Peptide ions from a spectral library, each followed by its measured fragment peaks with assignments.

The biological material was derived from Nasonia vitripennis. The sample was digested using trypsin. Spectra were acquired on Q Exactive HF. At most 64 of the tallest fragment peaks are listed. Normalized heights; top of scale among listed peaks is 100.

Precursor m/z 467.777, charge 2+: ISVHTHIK
70.066  4;
72.081  24 (Imm-V);
84.081  29 (Imm-K-NH3);
86.097  87 (Imm-L/I);
107.712  3;
110.071  10 (Imm-H);
120.081  7;
121.596  2;
129.102  100 (y1-H2O);
130.086  19 (y1-NH3);
136.075  11;
147.113  50 (y1);
159.113  10 (int SV-CO);
161.091  8;
173.128  17 (a2);
175.118  3;
183.112  4 (b2-H2O);
187.107  2 (int SV);
189.087  3;
200.139  3;
201.124  17 (b2);
215.139  2;
230.150  3;
237.133  3 (int VH);
239.115  3 (int HT);
244.165  3;
251.149  3 (int HI);
258.143  8;
260.196  12 (y2);
282.180  3 (b3-H2O);
309.177  3 (y5-H2O^2+);
314.132  3;
314.177  2;
318.184  24 (y5^2+);
324.166  3 (int SVH);
338.182  3 (b6^2+);
352.196  4 (int THI);
352.692  2;
358.713  3 (y6-H2O^2+);
367.716  16 (y6^2+);
369.174  4;
396.221  4;
397.255  9 (y3);
402.230  7 (y7-H2O^2+);
409.252  3;
411.234  37 (y7^2+);
458.769  4 (precursor-H2O^2+);
459.271  6;
489.251  3;
498.303  17 (y4);
538.289  2 (b5);
562.266  4;
588.302  2;
617.349  4 (y5-H2O);
621.357  4;
635.360  18 (y5);
647.357  4 (a6);
657.344  7 (b6-H2O);
675.352  12 (b6);
704.373  16;
717.414  3 (y6-NH3);
734.427  9 (y6);
735.403  7;
821.457  10 (y7)
Estimated probability: 99%

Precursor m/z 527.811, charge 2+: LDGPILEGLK
82.337  2;
82.342  1;
84.045  3 (Imm-E-H2O);
84.081  10 (Imm-K-NH3);
86.097  100 (Imm-L/I);
102.055  4 (Imm-E);
110.071  6;
115.086  1;
120.081  13;
127.086  3 (int GP-CO);
129.102  15 (y1-H2O);
130.065  2;
130.086  2 (y1-NH3);
136.075  15;
143.117  1;
147.112  8 (y1);
155.081  4 (int GP);
156.076  1;
157.133  3;
159.091  1;
170.059  1;
173.128  1;
175.118  8;
183.113  7;
183.148  7 (int PI-CO);
185.164  3;
197.128  1;
199.180  11 (int IL-CO);
201.123  13 (a2);
211.144  3 (int PI);
215.138  1;
217.082  1;
227.175  4 (int IL);
229.117  8 (b2);
244.164  1;
272.175  1;
286.139  1 (b3);
302.506  2;
304.160  1;
314.194  3;
314.694  4;
317.218  3 (y3);
385.244  5 (y7^2+);
417.244  4;
428.248  1 (y4-H2O);
446.261  5 (y4);
495.215  1;
530.326  2;
531.330  3;
559.342  7 (y5);
627.383  6;
628.381  9;
637.323  4;
638.323  4;
672.421  3 (y6);
714.408  4;
715.417  6;
750.399  3;
751.395  4;
753.378  3;
769.478  3 (y7);
826.504  12 (y8);
829.496  3;
941.527  7 (y9)
Estimated probability: 99%

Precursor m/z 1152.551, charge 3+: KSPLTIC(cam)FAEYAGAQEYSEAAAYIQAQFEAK
258.108  12 (int QE);
294.180  8;
329.181  9 (y3-H2O);
347.190  9 (y3);
421.170  8 (int QEY);
426.270  9 (b4);
494.259  29 (y4);
556.308  7;
605.289  8 (y5-NH3);
622.306  19;
640.405  20 (b6);
669.393  8;
693.357  42 (y6);
800.422  9 (b7);
803.410  10 (y7-H2O);
804.392  21 (y7-NH3);
819.393  8 (b15^2+);
821.413  57 (y7);
823.408  7;
883.923  18 (b16^2+);
932.461  9;
934.497  67 (y8);
936.480  8;
947.501  12 (b8);
951.463  8;
957.443  7;
983.442  8;
1018.542  17 (b9);
1019.526  11;
1064.494  9 (b19-H2O^2+);
1097.559  100 (y9);
1099.017  9;
1109.507  10;
1117.558  14;
1144.541  9 (b21^2+);
1147.574  27 (b10);
1168.597  93 (y10);
1171.563  8;
1181.551  37;
1239.633  74 (y11);
1293.635  9;
1294.635  13;
1310.662  65;
1322.662  9;
1343.589  10;
1344.621  9;
1381.675  31 (b12);
1408.669  11 (b26-H2O^2+);
1420.668  7;
1421.678  8 (b13-NH3);
1438.703  10 (b13);
1439.711  32 (y13);
1509.736  30 (b14);
1526.748  37 (y14);
1536.740  11;
1537.723  8;
1615.814  9;
1635.797  14;
1637.791  19 (b15);
1689.810  25 (y15);
1766.850  14 (b16);
1818.869  11 (y16);
1929.912  10 (b17);
1930.870  11
Estimated probability: 99%

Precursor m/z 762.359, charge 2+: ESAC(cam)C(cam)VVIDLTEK
126.055  2;
129.102  3 (y1-H2O);
130.086  6 (y1-NH3);
133.043  34 (Imm-C(cam));
139.050  6;
141.066  2;
147.113  9 (y1);
171.076  2;
178.064  8;
181.060  5;
189.087  8 (a2);
199.071  16 (b2-H2O);
215.049  3;
217.082  7 (b2);
224.103  13;
229.118  2 (int ID);
232.075  9 (int AC(cam));
232.110  6 (int C(cam)V-CO);
252.098  5;
258.144  3 (y2-H2O);
260.105  2 (int C(cam)V);
270.108  20 (b3-H2O);
276.155  8 (y2);
287.134  18;
288.117  6 (b3);
301.096  6;
303.177  14;
305.146  3;
321.066  11 (int C(cam)C(cam));
339.129  9;
356.154  7;
359.175  5 (int C(cam)VV);
377.201  24 (y3);
392.104  7 (int AC(cam)C(cam));
400.163  3;
402.142  8;
408.150  12;
420.139  8 (int C(cam)C(cam)V);
430.139  20 (b4-H2O);
447.165  10;
448.148  6 (b4);
472.266  3;
490.285  28 (y4);
499.161  18;
519.203  3 (int C(cam)C(cam)VV);
590.168  5 (b5-H2O);
598.225  14;
605.312  45 (y5);
609.795  3 (y10-H2O^2+);
618.806  11 (y10^2+);
689.231  5 (b6-H2O);
700.379  3 (y6-H2O);
718.396  58 (y6);
788.306  5 (b7-H2O);
817.466  100 (y7);
818.318  2;
916.532  53 (y8);
992.049  11;
1037.511  7;
1059.534  5 (y9-NH3);
1076.562  66 (y9);
1078.556  10;
1236.599  20 (y10);
1307.626  10 (y11)
Estimated probability: 99%